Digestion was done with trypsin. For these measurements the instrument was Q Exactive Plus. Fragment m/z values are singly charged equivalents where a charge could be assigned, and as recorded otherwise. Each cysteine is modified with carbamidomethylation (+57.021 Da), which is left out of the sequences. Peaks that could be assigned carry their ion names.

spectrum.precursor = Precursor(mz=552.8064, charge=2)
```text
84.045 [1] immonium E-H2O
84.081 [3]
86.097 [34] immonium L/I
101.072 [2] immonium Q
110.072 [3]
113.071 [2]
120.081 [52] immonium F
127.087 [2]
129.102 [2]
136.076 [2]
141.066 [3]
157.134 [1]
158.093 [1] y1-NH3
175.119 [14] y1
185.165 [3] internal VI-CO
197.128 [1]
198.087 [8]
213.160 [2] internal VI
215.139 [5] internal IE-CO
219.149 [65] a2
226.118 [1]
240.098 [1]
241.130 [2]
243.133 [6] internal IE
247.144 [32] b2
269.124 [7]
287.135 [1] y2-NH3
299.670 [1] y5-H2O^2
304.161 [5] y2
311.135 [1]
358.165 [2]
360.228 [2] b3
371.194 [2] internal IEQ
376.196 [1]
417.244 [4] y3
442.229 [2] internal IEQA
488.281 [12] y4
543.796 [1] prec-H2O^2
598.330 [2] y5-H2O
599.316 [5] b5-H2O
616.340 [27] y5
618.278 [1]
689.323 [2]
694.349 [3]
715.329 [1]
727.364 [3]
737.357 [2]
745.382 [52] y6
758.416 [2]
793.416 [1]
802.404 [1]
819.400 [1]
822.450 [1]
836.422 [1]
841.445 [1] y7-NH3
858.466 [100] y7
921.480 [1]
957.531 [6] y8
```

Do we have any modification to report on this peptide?
Nope.

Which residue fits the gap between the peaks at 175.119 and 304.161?
That is a gap of 129.042, so it matches glutamate (E) (residue mass 129.043).

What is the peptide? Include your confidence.
FVIEQALER (near certain)

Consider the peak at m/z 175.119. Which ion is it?
At m/z 175.119 the ion is y1, which denotes the last residue (R), charge 1+.